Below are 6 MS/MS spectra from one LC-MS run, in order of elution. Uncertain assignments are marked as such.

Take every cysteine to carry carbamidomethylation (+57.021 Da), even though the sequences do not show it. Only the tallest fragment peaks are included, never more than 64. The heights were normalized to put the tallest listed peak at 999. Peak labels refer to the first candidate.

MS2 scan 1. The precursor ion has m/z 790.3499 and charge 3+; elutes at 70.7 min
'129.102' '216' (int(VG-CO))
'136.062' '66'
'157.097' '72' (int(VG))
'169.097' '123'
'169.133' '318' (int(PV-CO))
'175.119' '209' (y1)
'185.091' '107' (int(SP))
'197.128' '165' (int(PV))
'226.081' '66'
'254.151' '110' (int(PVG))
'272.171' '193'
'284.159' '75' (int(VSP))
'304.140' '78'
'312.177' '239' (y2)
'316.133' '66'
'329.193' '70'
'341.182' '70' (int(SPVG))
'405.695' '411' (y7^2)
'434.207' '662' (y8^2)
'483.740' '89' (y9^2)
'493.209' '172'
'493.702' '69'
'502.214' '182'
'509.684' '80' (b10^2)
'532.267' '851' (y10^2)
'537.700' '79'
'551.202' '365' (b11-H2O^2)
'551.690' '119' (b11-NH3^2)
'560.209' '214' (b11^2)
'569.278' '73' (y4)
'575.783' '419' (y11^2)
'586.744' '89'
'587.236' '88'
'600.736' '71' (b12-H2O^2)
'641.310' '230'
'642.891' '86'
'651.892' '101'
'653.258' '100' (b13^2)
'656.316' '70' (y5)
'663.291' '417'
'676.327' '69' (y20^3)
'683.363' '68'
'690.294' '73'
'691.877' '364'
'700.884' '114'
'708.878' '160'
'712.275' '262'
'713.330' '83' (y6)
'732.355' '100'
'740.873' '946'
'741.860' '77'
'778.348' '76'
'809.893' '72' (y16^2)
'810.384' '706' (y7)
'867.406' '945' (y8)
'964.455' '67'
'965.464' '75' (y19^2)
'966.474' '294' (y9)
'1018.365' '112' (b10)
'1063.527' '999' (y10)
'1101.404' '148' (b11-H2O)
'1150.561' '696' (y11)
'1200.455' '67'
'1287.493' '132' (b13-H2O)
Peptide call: SSS(ph)PHSSPGNTVSPVGPGSQEHR isolated at M+1 - about even, 40%; else SS(ph)SPHSSPGNTVSPVGPGSQEHR isolated at M+1 - less likely, 25%; else SSSPHSS(ph)PGNTVSPVGPGSQEHR isolated at M+1 - less likely, 15%; else S(ph)SSPHSSPGNTVSPVGPGSQEHR isolated at M+1 - less likely, 10%
Protein match: PR domain zinc finger protein 1 (PRDM1, O75626); Position in protein: 349-371; Neutral mass: 2368.028 Da (M+1 peak)

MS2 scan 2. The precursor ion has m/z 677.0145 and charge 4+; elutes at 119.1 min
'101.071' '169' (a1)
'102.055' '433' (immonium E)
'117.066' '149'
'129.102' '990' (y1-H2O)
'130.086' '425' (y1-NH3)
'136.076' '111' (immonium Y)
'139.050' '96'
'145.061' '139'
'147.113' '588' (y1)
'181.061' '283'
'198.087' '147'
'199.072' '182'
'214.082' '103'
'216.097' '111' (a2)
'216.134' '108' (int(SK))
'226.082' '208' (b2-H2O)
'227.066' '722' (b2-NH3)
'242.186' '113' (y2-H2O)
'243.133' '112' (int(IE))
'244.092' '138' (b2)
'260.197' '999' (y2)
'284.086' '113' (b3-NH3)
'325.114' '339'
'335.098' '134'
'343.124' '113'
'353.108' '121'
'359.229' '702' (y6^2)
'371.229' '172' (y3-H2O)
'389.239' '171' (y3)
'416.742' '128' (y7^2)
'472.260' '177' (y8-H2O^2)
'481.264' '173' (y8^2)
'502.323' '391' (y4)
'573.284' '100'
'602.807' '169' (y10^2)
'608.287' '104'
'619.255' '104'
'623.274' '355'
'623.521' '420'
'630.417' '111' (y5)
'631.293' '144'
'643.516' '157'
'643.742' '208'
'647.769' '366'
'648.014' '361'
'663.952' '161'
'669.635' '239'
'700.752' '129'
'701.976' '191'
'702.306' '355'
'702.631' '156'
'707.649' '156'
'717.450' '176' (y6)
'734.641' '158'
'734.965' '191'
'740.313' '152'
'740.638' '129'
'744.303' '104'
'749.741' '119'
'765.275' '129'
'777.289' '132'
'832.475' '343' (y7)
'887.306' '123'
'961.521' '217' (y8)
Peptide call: QN(deam)GS(ph)NDSDRYS(ph)DNEEDSKIELK isolated at M+1 - highly likely, 90%
Protein match: Lamina-associated polypeptide 2, isoforms beta/gamma (TMPO, P42167); Position in protein: 174-195; Neutral mass: 2704.029 Da (M+1 peak)

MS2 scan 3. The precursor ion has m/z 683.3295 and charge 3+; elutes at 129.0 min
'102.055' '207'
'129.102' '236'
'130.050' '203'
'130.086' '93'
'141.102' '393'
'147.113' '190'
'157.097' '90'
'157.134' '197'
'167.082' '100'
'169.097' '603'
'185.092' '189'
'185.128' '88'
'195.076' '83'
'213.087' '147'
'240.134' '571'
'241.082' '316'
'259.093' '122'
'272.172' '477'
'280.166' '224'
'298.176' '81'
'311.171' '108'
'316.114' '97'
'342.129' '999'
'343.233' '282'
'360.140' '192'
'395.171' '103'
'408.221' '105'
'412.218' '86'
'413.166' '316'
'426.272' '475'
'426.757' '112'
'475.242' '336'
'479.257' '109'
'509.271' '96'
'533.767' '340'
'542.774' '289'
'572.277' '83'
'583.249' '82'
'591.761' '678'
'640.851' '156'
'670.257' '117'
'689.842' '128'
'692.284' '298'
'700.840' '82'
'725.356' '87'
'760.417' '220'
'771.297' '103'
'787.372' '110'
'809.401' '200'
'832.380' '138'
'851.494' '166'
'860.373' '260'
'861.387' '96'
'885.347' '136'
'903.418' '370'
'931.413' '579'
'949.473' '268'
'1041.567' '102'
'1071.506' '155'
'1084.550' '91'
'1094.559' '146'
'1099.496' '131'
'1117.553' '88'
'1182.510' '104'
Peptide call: unknown
Neutral mass: 2046.967 Da

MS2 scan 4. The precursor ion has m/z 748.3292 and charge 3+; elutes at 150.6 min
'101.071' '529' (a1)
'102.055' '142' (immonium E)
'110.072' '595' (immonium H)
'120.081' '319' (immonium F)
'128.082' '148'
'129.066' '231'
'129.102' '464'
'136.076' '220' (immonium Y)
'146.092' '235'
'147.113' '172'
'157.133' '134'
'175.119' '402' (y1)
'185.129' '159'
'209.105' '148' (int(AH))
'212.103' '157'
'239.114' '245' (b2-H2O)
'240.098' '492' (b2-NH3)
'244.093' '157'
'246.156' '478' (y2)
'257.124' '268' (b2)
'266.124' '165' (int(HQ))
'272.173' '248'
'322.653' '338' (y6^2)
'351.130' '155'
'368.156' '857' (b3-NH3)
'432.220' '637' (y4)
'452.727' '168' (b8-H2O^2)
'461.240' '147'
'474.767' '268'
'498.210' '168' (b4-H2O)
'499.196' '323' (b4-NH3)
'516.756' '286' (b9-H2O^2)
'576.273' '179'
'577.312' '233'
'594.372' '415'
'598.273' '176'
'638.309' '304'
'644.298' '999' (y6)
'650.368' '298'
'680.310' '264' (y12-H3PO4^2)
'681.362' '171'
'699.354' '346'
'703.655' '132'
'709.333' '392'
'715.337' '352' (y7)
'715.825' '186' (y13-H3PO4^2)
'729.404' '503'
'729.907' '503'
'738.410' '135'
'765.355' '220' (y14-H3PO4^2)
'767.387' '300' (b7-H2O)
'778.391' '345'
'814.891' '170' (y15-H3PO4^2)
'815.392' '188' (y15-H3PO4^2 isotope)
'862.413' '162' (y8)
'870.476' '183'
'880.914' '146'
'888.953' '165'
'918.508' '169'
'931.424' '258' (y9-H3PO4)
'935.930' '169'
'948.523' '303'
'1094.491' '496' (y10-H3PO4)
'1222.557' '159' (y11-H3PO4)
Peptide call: QQQMVVAHQYS(ph)FAPDGEAR isolated at M+1 - almost certain, 98%
Protein match: Tensin-3 (TNS3, Q68CZ2); Position in protein: 592-610; Neutral mass: 2241.966 Da (M+1 peak)

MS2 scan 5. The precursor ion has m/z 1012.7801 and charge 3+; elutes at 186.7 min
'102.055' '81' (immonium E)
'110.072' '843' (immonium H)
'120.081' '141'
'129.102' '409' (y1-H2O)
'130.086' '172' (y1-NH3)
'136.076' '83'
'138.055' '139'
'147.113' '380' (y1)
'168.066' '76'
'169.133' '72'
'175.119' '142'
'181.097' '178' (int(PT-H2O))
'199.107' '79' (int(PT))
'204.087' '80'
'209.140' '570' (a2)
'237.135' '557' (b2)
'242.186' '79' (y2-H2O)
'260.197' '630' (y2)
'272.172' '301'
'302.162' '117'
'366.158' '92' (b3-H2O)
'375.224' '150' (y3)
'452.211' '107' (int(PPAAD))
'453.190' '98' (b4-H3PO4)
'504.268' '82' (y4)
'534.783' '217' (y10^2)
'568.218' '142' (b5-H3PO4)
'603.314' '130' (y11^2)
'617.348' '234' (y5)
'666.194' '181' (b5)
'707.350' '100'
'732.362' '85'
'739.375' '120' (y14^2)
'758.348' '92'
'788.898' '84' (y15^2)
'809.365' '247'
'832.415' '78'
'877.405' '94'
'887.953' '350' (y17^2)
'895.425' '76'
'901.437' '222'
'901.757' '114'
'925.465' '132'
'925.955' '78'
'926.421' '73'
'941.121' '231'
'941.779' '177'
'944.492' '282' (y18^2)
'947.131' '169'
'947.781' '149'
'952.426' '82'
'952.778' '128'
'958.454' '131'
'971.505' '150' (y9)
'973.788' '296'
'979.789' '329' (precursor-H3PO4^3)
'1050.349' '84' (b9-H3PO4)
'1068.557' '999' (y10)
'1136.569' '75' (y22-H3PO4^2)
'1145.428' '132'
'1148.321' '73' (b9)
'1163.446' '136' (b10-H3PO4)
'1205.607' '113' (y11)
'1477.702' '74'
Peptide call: HVM(ox)S(ph)DS(ph)SLDLPTVSGQHPPAADIEDLK isolated at M+1 - about even, 50%; else HVM(ox)S(ph)DSS(ph)LDLPTVSGQHPPAADIEDLK isolated at M+1 - about even, 45%
Protein match: Synergin gamma (SYNRG, Q9UMZ2); Position in protein: 849-875; Neutral mass: 3035.318 Da (M+1 peak)

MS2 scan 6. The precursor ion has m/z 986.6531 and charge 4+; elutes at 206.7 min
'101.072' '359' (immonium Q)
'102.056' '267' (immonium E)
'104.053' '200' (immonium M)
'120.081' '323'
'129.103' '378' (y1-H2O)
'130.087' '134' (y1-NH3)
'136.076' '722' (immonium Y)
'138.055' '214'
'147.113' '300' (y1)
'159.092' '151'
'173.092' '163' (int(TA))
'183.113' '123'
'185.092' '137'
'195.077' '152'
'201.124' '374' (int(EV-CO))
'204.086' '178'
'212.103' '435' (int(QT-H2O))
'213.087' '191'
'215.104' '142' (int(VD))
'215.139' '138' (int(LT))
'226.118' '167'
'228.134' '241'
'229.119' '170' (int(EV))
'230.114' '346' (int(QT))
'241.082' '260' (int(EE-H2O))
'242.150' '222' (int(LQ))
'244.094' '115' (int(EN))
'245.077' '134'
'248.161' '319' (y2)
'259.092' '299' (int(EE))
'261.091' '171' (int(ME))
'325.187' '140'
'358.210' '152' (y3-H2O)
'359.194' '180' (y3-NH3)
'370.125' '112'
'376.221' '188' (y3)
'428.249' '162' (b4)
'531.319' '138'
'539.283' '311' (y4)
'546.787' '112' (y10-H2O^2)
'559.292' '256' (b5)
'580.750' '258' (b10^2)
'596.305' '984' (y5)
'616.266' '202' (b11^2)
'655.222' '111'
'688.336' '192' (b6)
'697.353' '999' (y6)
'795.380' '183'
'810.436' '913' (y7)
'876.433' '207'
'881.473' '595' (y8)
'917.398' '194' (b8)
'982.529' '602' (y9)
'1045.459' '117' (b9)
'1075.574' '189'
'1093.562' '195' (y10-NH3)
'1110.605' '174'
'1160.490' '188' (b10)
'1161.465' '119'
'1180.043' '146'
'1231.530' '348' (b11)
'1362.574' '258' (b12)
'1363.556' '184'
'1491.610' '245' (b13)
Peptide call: KGELMENDQDAMEYS(ph)S(ph)EEEEVDLQTALTGYQTK isolated at M+2 - about even, 55%; else KGELMENDQDAMEY(ph)S(ph)SEEEEVDLQTALTGYQTK isolated at M+2 - less likely, 20%; else KGELMENDQDAMEY(ph)SS(ph)EEEEVDLQTALTGYQTK isolated at M+2 - less likely, 20%
Protein match: Probable ATP-dependent RNA helicase DDX46 (DDX46, Q7L014); Position in protein: 281-313; Neutral mass: 3942.583 Da (M+2 peak)

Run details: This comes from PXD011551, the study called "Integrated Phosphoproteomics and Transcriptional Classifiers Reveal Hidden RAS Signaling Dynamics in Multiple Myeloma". Species: Homo sapiens. Recorded for this sample: health: multiple myeloma; strain: MM.1S; extract: phosphopeptide enrichment (Fe3+-IMAC). Peptides were generated by digestion with trypsin. How were the spectra acquired? On Q Exactive Plus, using HCD.